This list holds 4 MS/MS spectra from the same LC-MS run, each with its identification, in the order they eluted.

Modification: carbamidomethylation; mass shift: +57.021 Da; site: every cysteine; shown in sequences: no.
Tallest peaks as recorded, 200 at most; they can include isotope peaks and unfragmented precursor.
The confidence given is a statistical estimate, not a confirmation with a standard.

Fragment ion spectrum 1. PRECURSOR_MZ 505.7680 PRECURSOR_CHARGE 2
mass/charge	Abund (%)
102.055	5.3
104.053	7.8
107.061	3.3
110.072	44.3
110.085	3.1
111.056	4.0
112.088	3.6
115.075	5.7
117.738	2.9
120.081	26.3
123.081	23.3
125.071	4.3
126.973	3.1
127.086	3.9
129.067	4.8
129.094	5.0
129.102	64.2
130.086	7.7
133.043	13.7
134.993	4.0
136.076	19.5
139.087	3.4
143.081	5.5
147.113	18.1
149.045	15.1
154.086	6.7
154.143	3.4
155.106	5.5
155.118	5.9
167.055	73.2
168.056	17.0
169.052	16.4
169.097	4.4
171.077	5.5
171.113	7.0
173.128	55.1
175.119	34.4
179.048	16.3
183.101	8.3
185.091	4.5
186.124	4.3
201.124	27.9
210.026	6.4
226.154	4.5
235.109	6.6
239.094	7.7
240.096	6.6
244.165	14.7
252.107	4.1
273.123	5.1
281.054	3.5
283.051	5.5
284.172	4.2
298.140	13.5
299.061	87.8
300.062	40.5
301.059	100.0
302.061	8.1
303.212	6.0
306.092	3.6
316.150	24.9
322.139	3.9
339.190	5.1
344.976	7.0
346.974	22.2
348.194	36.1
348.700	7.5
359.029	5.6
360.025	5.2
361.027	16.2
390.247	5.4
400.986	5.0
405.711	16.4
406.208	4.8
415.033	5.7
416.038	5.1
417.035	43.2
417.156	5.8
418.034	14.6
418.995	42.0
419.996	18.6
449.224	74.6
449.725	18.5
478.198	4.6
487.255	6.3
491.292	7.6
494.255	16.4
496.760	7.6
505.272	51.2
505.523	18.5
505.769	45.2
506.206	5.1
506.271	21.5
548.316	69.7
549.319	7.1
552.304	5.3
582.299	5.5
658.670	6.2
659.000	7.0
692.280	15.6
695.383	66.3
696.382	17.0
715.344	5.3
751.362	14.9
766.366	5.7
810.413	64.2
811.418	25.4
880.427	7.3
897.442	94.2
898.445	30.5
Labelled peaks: 112.088 -> immonium R-NH3 | 120.081 -> immonium F | 173.128 -> a2+ | 175.119 -> y1+ | 201.124 -> b2+ | 298.140 -> b3-H2O+ | 303.212 -> y2+ | 316.150 -> b3+ | 339.190 -> y6-H2O++ | 348.194 -> y6++ | 390.247 -> y3+ | 405.711 -> y7++ | 449.224 -> y8++ | 449.725 -> y8++ M+1 | 491.292 -> y4+ | 496.760 -> precursor-H2O++ | 505.769 -> precursor++ | 506.271 -> precursor++ M+1 | 548.316 -> y5+ | 549.319 -> y5+ M+1 | 695.383 -> y6+ | 696.382 -> y6+ M+1 | 810.413 -> y7+ | 811.418 -> y7+ M+1 | 880.427 -> y8-NH3+ | 897.442 -> y8+ | 898.445 -> y8+ M+1
First choice: ISDFGTSKR (0.99)
Mods: none
Calculated monoisotopic mass: 1009.5193 Da
Matched intensity: 42%
Bonds covered: 8 of 8
Observed mass: 1009.521 Da

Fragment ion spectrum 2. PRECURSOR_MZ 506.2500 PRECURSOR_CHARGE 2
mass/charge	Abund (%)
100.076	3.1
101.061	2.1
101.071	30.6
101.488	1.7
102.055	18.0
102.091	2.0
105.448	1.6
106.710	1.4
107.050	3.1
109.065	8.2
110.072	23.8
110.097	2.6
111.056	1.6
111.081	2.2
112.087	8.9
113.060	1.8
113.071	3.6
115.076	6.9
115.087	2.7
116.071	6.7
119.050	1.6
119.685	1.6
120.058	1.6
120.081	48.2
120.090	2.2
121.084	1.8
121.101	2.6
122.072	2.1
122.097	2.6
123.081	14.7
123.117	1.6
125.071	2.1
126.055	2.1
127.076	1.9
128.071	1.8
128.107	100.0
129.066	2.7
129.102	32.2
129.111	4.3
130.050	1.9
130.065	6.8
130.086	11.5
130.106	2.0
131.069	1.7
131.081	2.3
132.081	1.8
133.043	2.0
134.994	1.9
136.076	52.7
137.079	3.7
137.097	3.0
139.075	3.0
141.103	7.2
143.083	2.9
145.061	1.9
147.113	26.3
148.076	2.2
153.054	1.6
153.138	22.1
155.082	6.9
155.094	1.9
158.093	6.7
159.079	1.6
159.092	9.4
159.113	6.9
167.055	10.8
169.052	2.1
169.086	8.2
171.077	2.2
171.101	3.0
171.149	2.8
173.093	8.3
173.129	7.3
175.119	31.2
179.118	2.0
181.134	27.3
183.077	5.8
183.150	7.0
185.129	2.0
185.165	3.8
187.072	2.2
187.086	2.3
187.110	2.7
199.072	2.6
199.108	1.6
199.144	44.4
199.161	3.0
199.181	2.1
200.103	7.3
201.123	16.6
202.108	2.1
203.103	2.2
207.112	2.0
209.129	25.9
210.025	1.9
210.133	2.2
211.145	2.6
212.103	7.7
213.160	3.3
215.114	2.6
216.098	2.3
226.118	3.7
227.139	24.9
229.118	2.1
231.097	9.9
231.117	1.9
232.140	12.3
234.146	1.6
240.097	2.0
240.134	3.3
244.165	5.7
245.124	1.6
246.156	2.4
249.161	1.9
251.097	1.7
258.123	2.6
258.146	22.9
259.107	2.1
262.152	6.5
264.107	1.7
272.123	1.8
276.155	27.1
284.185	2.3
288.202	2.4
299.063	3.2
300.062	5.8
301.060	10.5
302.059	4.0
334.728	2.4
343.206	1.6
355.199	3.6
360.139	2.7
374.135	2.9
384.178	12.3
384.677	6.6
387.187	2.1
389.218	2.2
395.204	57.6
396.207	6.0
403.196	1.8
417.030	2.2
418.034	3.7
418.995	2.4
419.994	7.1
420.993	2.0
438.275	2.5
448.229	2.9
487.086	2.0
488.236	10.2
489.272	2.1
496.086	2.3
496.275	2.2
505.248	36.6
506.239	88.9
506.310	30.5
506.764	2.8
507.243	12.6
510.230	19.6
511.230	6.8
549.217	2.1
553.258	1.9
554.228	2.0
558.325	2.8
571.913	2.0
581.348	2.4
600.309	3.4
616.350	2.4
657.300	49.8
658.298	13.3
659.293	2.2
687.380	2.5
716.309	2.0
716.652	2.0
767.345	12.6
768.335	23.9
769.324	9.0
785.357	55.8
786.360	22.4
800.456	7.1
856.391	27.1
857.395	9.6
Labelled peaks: 101.071 -> immonium Q | 112.087 -> immonium R-NH3 | 120.081 -> immonium F | 121.084 -> immonium F M+1 | 128.107 -> a1+ | 129.111 -> a1+ M+1 | 136.076 -> immonium Y | 137.079 -> immonium Y M+1 | 158.093 -> y1-NH3+ | 175.119 -> y1+ | 199.144 -> a2+ | 200.103 -> AQ internal | 209.129 -> b2-H2O+ | 210.133 -> b2-H2O+ M+1 | 215.114 -> y2-NH3+ | 227.139 -> b2+ | 232.140 -> y2+ | 355.199 -> b3+ | 384.178 -> y6-H2O++ | 384.677 -> y6-H2O++ M+1 | 395.204 -> y3+ | 396.207 -> y3+ M+1 | 510.230 -> y4+ | 511.230 -> y4+ M+1 | 554.228 -> QFDY internal | 657.300 -> y5+ | 658.298 -> y5+ M+1 | 767.345 -> y6-H2O+ | 768.335 -> y6-NH3+ | 785.357 -> y6+ | 786.360 -> y6+ M+1 | 856.391 -> y7+ | 857.395 -> y7+ M+1
First choice: [Acetyl]-LAQFDYGR (0.99)
Mods: acetylation on the N-terminus
Calculated monoisotopic mass: 1010.4821 Da
Matched intensity: 47%
Bonds covered: 7 of 7
Observed mass: 1010.485 Da

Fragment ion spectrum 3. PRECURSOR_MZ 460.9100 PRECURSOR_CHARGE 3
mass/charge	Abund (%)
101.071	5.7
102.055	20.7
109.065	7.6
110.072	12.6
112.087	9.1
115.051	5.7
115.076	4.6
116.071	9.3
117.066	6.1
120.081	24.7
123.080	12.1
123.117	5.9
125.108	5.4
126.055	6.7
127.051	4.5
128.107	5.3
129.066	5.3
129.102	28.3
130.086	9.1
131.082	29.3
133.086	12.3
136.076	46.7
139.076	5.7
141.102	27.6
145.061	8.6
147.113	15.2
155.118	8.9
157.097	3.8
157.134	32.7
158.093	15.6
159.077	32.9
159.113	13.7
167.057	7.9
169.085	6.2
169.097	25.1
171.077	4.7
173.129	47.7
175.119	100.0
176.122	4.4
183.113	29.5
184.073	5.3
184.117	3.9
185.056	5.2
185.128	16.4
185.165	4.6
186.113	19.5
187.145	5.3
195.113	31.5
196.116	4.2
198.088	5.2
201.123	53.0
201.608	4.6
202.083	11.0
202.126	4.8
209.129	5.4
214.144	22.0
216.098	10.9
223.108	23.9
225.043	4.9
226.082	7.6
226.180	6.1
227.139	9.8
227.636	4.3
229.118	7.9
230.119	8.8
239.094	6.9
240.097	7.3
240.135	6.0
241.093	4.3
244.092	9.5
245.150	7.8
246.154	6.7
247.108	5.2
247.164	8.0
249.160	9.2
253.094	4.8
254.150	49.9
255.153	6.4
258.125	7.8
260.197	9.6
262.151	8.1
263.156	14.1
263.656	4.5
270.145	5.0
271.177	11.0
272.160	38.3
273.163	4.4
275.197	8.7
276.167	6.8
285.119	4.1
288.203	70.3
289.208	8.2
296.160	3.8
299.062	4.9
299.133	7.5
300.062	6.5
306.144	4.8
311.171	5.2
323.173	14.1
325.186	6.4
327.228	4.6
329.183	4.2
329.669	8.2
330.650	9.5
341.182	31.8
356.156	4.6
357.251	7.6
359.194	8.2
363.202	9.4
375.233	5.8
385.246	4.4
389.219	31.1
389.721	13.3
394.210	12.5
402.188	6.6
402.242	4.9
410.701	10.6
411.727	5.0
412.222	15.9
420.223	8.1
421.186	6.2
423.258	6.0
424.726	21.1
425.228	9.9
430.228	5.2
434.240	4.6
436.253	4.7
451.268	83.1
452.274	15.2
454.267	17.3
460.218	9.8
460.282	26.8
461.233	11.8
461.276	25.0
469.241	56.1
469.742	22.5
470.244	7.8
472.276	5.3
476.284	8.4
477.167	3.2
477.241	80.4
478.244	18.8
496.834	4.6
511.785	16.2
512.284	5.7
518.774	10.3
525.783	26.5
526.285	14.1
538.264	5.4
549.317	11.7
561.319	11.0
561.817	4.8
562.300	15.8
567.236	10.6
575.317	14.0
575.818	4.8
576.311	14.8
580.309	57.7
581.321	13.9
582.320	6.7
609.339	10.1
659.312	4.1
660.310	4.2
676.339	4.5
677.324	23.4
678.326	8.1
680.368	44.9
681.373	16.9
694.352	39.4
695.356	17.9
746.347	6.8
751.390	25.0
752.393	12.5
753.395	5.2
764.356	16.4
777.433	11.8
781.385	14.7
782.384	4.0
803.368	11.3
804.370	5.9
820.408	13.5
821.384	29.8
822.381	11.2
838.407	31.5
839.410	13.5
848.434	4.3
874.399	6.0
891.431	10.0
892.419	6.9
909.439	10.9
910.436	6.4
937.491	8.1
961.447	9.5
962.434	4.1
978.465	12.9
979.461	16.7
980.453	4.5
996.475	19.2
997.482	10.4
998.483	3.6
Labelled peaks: 101.071 -> AG-CO internal | 102.055 -> immonium E | 112.087 -> immonium R-NH3 | 117.066 -> GS-CO internal | 127.051 -> GS-H2O internal | 129.066 -> AG internal | 131.082 -> SA-CO internal | 136.076 -> immonium Y | 145.061 -> GS internal | 157.134 -> AL-CO internal | 158.093 -> y1-NH3+ | 159.077 -> SA internal | 173.129 -> a2+ | 175.119 -> y1+ | 176.122 -> y1+ M+1 | 183.113 -> b2-H2O+ | 184.073 -> SN-H2O internal | 184.117 -> b2-H2O+ M+1 | 185.128 -> AL internal | 198.088 -> SAG-H2O internal | 201.123 -> b2+ | 202.083 -> SN internal | 202.126 -> b2+ M+1 | 216.098 -> SAG internal | 226.082 -> NE-H2O internal | 244.092 -> NE internal | 254.150 -> b3-H2O+ | 255.153 -> b3-H2O+ M+1 | 271.177 -> y2-NH3+ | 272.160 -> b3+ | 273.163 -> b3+ M+1 | 288.203 -> y2+ | 289.208 -> y2+ M+1 | 329.183 -> LSAG internal | 357.251 -> a4+ | 359.194 -> SALS internal | 385.246 -> b4+ | 410.701 -> y7-H2O++ | 434.240 -> y3-NH3+ | 451.268 -> y3+ | 452.274 -> y3+ M+1 | 454.267 -> b5-H2O+ | 472.276 -> b5+ | 562.300 -> y4-H2O+ | 580.309 -> y4+ | 676.339 -> y5-H2O+ | 677.324 -> y5-NH3+ | 678.326 -> y5-NH3+ M+1 | 694.352 -> y5+ | 695.356 -> y5+ M+1 | 764.356 -> y6-NH3+ | 781.385 -> y6+ | 782.384 -> y6+ M+1 | 821.384 -> y7-NH3+ | 822.381 -> y7-NH3+ M+1 | 838.407 -> y7+ | 839.410 -> y7+ M+1 | 891.431 -> y8-H2O+ | 892.419 -> y8-NH3+ | 909.439 -> y8+ | 910.436 -> y8+ M+1 | 978.465 -> y9-H2O+ | 996.475 -> y9+ | 997.482 -> y9+ M+1 | 998.483 -> y9+ M+2
First choice: LSALSAGSNEYLR (0.99)
Mods: none
Calculated monoisotopic mass: 1379.7045 Da
Matched intensity: 45%
Bonds covered: 11 of 12
Observed mass: 1379.708 Da

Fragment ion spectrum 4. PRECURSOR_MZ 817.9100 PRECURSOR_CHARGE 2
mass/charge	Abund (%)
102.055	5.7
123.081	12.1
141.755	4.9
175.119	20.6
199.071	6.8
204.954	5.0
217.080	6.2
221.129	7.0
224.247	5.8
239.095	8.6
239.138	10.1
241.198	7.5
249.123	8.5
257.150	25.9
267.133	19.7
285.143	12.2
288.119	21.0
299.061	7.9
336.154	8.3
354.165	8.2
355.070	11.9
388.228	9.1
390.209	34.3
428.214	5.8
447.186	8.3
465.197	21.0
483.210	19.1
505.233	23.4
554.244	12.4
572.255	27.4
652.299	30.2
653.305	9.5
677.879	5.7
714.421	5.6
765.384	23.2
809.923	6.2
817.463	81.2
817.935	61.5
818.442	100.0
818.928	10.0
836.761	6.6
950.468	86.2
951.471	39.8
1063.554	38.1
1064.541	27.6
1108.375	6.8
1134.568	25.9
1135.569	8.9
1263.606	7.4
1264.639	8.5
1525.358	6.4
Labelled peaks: 102.055 -> immonium E | 175.119 -> y1+ | 199.071 -> SE-H2O internal | 217.080 -> SE internal | 257.150 -> a2+ | 267.133 -> b2-H2O+ | 285.143 -> b2+ | 288.119 -> SEA internal | 354.165 -> b3-H2O+ | 390.209 -> y3+ | 483.210 -> b4-H2O+ | 505.233 -> y4+ | 554.244 -> b5-H2O+ | 572.255 -> b5+ | 652.299 -> y5+ | 653.305 -> y5+ M+1 | 765.384 -> y6+ | 950.468 -> y8+ | 951.471 -> y8+ M+1 | 1063.554 -> y9+ | 1134.568 -> y10+ | 1135.569 -> y10+ M+1 | 1263.606 -> y11+
First choice: [Acetyl]-ELSEALGQIFDSQR (0.99)
Mods: acetylation on the N-terminus
Calculated monoisotopic mass: 1633.7948 Da
Matched intensity: 52%
Bonds covered: 10 of 13
Observed mass: 1633.805 Da

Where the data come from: The material is from Homo sapiens. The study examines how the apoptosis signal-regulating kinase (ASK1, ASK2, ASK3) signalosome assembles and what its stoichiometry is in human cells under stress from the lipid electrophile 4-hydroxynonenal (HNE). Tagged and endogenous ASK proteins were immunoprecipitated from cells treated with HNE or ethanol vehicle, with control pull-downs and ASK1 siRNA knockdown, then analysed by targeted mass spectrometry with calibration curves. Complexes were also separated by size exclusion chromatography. Experimental condition: tag: HA. Protease used: trypsin. Ions fragmented via HCD.